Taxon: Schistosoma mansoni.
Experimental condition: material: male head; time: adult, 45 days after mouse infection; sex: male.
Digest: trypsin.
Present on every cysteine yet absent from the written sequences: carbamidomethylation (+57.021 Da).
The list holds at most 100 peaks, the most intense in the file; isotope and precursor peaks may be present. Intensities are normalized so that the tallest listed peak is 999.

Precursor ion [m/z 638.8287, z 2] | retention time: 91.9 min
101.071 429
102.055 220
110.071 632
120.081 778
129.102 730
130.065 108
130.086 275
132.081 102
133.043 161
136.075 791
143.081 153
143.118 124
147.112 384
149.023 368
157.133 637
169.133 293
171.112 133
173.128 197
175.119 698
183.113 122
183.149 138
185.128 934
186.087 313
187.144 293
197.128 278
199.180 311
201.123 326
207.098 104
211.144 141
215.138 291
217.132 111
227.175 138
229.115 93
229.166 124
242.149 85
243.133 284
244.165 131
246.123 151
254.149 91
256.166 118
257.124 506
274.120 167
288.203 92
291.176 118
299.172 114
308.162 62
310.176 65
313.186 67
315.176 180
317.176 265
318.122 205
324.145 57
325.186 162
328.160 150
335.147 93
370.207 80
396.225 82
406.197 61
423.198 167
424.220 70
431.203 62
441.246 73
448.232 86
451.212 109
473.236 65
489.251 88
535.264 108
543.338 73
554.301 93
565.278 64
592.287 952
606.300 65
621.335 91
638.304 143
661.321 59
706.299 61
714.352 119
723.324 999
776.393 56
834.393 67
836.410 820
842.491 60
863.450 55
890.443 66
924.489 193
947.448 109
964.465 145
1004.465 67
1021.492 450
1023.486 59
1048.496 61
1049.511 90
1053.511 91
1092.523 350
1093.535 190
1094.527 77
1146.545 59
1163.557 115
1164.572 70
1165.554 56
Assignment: IAAGQLMGSLCR
Probability correct: 0.99
Modified residues: only the fixed ones
Formula: C52H93N17O16S2
Theoretical neutral mass: 1275.6428 Da
Precursor mass error: +0.1 ppm
Bonds covered: 11 of 11
Taxon: Schistosoma mansoni
Residues the ladder does not order: none
Labelled peaks: 101.071 = imm(Q), 133.043 = imm(C(cam)), 157.133 = a2, 175.119 = y1, 185.128 = b2, 256.166 = b3, 257.124 = int. AGQ, 299.172 = int. GQL, 313.186 = b4, 318.122 = y2-NH3, 328.160 = int. AAGQ, 335.147 = y2, 370.207 = int. AGQL, 424.220 = b5-NH3, 431.203 = y3-NH3, 441.246 = b5, 448.232 = y3, 535.264 = y4, 592.287 = y5, 706.299 = y6-NH3, 723.324 = y6, 836.410 = y7, 924.489 = b10-H2O, 947.448 = y8-NH3, 964.465 = y8, 1004.465 = y9-NH3, 1021.492 = y9, 1092.523 = y10, 1093.535 = y10 iso1, 1146.545 = y11-NH3, 1163.557 = y11